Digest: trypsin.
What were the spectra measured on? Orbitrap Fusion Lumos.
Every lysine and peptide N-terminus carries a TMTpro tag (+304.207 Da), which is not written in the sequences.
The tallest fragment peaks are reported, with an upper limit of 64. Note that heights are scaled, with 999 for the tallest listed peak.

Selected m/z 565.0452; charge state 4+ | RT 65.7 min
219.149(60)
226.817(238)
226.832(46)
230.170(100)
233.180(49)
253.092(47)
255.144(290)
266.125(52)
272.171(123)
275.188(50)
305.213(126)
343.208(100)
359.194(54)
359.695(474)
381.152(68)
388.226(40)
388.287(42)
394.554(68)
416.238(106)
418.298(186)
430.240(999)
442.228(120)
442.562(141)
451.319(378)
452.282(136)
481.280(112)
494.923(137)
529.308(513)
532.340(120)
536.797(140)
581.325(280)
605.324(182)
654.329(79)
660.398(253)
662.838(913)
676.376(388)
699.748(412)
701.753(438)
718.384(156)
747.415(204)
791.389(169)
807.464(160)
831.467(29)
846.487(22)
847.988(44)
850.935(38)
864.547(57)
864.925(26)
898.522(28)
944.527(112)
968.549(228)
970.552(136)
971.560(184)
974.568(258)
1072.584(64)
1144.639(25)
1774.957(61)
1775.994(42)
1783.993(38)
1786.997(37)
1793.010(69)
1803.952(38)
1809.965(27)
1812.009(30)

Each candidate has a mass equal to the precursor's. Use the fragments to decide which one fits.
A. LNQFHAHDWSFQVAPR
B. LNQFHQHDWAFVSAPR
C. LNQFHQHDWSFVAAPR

B. Per candidate, the matched b and y ions number 7 for A, 18 for B and 13 for C.

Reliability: 99%
Ions assigned:
y2 272.17
y3 343.21
y4 430.24
y5 529.31
y6 676.38
y7 747.42
b1 418.30
b2 532.34
b3 660.40
b4 807.46
b5 944.53
b6 1072.58
b6 2+ 536.80
b7 2+ 605.32
b8 2+ 662.84
b8 3+ 442.23
b10 2+ 791.39
b11 2+ 864.93
y2-NH3 255.14
b8-NH3 2+ 654.33
int. HD 253.09
int. HQ 266.13
int. QHD 381.15
cleaved tag 305.21
b8 3+ 13C 442.56